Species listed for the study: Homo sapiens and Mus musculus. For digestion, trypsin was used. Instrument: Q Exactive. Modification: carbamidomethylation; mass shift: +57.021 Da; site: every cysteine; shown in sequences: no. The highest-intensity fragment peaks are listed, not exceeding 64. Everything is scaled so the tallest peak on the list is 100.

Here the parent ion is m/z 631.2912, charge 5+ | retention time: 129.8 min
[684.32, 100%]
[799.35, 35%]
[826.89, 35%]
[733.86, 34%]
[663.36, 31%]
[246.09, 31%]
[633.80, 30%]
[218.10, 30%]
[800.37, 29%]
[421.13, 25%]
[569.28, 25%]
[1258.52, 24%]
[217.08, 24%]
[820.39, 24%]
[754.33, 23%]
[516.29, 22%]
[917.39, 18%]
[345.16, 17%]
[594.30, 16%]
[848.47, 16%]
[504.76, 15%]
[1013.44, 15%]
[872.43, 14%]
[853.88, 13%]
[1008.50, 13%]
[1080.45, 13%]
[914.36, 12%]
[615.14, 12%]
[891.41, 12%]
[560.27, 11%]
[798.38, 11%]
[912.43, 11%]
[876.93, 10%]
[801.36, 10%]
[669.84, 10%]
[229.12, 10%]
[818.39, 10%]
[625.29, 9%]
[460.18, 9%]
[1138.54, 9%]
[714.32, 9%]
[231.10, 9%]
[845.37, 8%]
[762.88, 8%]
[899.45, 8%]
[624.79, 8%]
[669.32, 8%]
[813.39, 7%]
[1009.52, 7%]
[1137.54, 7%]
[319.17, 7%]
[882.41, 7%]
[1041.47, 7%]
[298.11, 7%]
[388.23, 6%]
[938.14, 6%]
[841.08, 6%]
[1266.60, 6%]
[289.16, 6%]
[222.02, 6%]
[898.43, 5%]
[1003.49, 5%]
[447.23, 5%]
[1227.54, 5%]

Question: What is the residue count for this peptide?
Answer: Peptide length = 28 residues.

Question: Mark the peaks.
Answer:
289.16 y2
388.23 y3
516.29 y5
663.36 y6
848.47 y8
1008.50 y9
504.76 y9²⁺
1137.54 y10
569.28 y10²⁺
1266.60 y11
633.80 y11²⁺
684.32 y12²⁺
733.86 y13²⁺
798.38 y14²⁺
826.89 y15²⁺
891.41 y16²⁺
246.09 b2
345.16 b3
800.37 b7
1258.52 b11
560.27 y10-H2O²⁺
624.79 y11-H2O²⁺
625.29 y11-NH3²⁺
882.41 y16-H2O²⁺
218.10 a2
229.12 internal DI
231.10 internal TE
1138.54 y10+i

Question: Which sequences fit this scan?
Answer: NMVDPKDIDDDLEGEVTEECGKFGAVNR
Estimated confidence: almost certain